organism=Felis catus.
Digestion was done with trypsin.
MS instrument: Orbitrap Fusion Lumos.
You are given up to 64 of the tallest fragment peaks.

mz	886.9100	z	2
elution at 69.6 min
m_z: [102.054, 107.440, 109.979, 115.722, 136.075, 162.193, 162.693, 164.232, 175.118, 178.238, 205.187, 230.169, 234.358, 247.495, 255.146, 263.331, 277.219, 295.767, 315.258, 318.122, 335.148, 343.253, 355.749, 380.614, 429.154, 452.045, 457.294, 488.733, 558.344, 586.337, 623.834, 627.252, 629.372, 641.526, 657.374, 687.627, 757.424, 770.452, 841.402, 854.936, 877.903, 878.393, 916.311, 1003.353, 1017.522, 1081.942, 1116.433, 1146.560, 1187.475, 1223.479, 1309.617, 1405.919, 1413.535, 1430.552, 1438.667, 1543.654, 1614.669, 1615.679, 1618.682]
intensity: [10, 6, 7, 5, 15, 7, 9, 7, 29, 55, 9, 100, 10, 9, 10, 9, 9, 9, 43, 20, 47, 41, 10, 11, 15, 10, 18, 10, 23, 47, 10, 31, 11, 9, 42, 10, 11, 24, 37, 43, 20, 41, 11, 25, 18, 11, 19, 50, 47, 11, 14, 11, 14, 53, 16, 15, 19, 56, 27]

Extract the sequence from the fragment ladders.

The 2+ precursor ion, m/z 886.9100, has neutral mass 1771.805 Da.

We read the y series from the C-terminus, starting from water plus a proton (19.018):
y1 175.118: +156.100 = R
y2 335.148: +160.030 = C(+57.02)
y4 627.252: +292.104 = a mass that would fit E + Y
y? 1003.353: +376.101 = a stretch of undetermined residues
y? 1116.433: +113.080 = L/I
y? 1187.475: +71.042 = A
y? 1430.552: +243.077 = a mass that would fit D + Q, or E + N
Spacing between the final y ion and MH+: 342.26 = L/I with the terminal +229.16

b series read N-terminus first; origin at a proton (1.007):
b1 343.253: +342.246 = L/I with the terminal +229.16
b2 457.294: +114.041 = N
b3 586.337: +129.043 = E
b4 657.374: +71.037 = A
b5 770.452: +113.078 = L/I
b7 1017.522: +247.070 = a mass that would fit C(+57.02) + S
b8 1146.560: +129.038 = E
b9 1309.617: +163.057 = Y
b10 1438.667: +129.050 = E
From the end of the b ladder to the whole peptide (MH+, less water): 316.14 = a mass that would fit C(+57.02) + R

These singly charged ions give only part of the sequence: (tmt)-LNEAL[247.070 Da]EYEC(cam)R. L is written for L/I.

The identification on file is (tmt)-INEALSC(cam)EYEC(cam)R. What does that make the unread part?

247.070: SC(cam), 247.063 by calculation
Calculated mass 1771.807 Da; observed 1771.805 Da.

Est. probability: 99%
Fragment annotation: Imm-E at 102.054, Imm-Y at 136.075, y1 at 175.118, whole tag at 230.169, a1 at 315.258, y2-NH3 at 318.122, y2 at 335.148, b1 at 343.253, b2 at 457.294, a3 at 558.344, b3 at 586.337, y4 at 627.252, b4 at 657.374, b5 at 770.452, precursor-H2O++ at 877.903, precursor-NH3++ at 878.393, y7 at 1003.353, b7 at 1017.522, y8 at 1116.433, b8 at 1146.560, y9 at 1187.475, b9 at 1309.617, y11-NH3 at 1413.535, y11 at 1430.552, b10 at 1438.667